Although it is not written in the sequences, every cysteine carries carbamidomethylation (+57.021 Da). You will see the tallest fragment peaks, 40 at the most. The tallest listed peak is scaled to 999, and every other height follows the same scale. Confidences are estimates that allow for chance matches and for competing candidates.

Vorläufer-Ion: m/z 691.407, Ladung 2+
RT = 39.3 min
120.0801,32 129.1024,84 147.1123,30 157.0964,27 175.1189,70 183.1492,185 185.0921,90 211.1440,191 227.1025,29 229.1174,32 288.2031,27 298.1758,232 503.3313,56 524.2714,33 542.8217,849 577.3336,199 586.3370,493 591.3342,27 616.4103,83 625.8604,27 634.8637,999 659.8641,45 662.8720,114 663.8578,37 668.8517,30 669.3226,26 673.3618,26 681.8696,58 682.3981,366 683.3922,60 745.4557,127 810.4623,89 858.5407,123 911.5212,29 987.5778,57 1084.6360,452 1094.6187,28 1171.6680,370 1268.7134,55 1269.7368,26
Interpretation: LPSPELELSKLR - 0.99
Modifications: none
Molecular formula: C62H108N16O19
Theoretical neutral mass: 1380.7977 Da
Explained intensity: 87%
Precursor neutral mass: 1380.799 Da
Matched peaks: 157.0964 [internal PS-CO], 175.1189 [y1], 183.1492 [a2], 185.0921 [internal PS], 211.1440 [b2], 227.1025 [internal PE], 288.2031 [y2], 298.1758 [b3], 503.3313 [y4], 524.2714 [b5], 542.8217 [y9^2], 577.3336 [y10-H2O^2], 586.3370 [y10^2], 616.4103 [y5], 625.8604 [y11-H2O^2], 634.8637 [y11^2], 682.3981 [parent-H2O^2], 745.4557 [y6], 858.5407 [y7], 987.5778 [y8], 1084.6360 [y9], 1094.6187 [b10], 1171.6680 [y10], 1268.7134 [y11]

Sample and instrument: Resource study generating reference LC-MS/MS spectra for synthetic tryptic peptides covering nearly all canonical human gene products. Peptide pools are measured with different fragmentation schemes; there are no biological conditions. Experimental condition: run type: standard. Fragmented by HCD. These are synthetic peptides, not a digest.